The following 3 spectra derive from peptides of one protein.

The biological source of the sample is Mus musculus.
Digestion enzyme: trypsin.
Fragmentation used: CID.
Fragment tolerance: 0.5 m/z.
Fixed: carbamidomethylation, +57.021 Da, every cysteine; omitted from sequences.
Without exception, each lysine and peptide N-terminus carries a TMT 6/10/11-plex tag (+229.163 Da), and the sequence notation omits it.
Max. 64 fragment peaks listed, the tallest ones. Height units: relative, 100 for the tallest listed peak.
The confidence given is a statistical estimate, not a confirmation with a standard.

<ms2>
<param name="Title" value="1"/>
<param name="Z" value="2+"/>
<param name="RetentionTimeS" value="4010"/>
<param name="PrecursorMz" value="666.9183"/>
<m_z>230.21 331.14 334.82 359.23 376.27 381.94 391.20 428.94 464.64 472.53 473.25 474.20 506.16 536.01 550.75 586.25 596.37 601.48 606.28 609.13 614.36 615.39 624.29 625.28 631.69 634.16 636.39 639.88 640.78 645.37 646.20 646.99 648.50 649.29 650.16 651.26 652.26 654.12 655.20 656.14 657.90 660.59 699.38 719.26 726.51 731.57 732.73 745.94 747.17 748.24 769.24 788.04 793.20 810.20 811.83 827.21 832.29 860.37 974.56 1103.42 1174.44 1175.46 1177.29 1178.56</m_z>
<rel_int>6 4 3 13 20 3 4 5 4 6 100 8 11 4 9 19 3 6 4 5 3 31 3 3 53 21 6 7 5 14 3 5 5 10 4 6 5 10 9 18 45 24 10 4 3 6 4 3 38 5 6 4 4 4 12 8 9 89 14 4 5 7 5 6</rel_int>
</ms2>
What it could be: {"EFQLIPK": 0.99}
Annotated peaks: 376.27 (y1) | 473.25 (y2) | 586.25 (y3) | 699.38 (y4) | 974.56 (y6) | 506.16 (b2) | 634.16 (b3) | 747.17 (b4) | 860.37 (b5) | 331.14 (a1) | 606.28 (a3) | 359.23 (b1 or y1-NH3) | 657.90 (parent-H2O^2+) | 474.20 (y2 isotope) | 748.24 (b4 isotope)

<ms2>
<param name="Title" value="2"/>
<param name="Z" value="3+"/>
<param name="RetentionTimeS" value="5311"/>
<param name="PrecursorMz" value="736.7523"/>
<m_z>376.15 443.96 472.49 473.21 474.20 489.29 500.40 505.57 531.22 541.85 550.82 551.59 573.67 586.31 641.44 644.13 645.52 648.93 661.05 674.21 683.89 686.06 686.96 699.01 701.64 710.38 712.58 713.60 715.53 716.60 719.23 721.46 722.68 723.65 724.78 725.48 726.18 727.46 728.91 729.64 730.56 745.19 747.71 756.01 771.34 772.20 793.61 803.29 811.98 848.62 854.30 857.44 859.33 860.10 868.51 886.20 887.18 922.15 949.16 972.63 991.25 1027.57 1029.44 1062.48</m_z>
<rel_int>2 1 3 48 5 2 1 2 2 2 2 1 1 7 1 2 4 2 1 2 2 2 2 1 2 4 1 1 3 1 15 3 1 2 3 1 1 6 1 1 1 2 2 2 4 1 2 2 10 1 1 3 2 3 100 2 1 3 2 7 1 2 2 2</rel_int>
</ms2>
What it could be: {"ETATIGFINNFGQIPK": 0.99}
Annotated peaks: 376.15 (y1) | 473.21 (y2) | 586.31 (y3) | 771.34 (y5) | 719.23 (b11^2+) | 811.98 (b13^2+) | 868.51 (b14^2+) | 727.46 (b5-H2O) | 710.38 (b11-H2O^2+) | 474.20 (y2 isotope) | 772.20 (y5 isotope)

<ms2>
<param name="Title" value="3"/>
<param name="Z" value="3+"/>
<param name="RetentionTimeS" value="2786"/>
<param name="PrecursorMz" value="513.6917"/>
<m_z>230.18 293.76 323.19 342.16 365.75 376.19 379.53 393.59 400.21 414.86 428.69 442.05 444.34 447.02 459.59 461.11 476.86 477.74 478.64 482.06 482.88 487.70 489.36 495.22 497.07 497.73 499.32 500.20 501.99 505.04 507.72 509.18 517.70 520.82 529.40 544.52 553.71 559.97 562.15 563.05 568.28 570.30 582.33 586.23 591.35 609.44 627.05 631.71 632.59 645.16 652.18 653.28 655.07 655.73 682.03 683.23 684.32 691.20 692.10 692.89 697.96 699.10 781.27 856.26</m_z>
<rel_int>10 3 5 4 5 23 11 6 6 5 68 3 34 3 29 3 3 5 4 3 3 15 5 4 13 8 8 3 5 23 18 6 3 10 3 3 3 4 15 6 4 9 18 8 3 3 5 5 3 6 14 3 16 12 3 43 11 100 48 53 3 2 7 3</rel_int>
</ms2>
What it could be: {"GLVKPPLK": 0.99}
Annotated peaks: 376.19 (y1) | 489.36 (y2) | 586.23 (y3) | 683.23 (y4) | 520.82 (y5^2+) | 570.30 (y6^2+) | 400.21 (b2) | 499.32 (b3) | 428.69 (b4^2+) | 582.33 (b7^2+) | 507.72 (parent-H2O^3+) | 500.20 (b3 isotope) | 684.32 (y4 isotope)

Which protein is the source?
WD repeat and FYVE domain-containing protein 3 (Wdfy3, Q6VNB8).